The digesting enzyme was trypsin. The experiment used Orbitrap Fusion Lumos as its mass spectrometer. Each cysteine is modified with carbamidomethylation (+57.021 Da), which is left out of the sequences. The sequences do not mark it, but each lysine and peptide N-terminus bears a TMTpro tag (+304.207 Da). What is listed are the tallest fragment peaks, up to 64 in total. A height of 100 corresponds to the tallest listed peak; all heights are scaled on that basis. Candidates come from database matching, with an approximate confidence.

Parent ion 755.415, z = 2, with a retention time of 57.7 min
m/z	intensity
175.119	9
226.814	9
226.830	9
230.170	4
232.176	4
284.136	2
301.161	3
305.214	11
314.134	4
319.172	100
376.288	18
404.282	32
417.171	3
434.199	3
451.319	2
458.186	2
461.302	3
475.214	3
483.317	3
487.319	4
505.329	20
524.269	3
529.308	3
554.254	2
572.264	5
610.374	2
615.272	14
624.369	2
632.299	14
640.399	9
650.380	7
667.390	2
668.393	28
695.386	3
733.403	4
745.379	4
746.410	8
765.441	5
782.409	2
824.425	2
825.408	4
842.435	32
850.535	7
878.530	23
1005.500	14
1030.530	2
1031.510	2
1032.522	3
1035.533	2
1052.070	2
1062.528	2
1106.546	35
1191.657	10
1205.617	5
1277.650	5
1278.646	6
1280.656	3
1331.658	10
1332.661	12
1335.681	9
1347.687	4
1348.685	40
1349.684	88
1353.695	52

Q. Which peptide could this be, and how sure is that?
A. VTYPLPTDGSR
P(correct): 99%

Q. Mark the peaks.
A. y1+ 175.119, y3-H2O+ 301.161, intact tag 305.214, internal-PTD 314.134, y3+ 319.172, a1+ 376.288, b1+ 404.282, y4-NH3+ 417.171, y4+ 434.199, internal-PTDGS 458.186, b2-H2O+ 487.319, b2+ 505.329, internal-PLPTD 524.269, y6-NH3+ 615.272, y6+ 632.299, a3+ 640.399, b3-H2O+ 650.380, b3+ 668.393, y7+ 745.379, precursor-H2O++ 746.410, b4+ 765.441, y8-H2O+ 824.425, y8-NH3+ 825.408, y8+ 842.435, a5+ 850.535, b5+ 878.530, y9+ 1005.500, y10+ 1106.546, b8+ 1191.657

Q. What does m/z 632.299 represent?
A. m/z 632.299 is y6+: the last 6 residues (PTDGSR), charge 1+.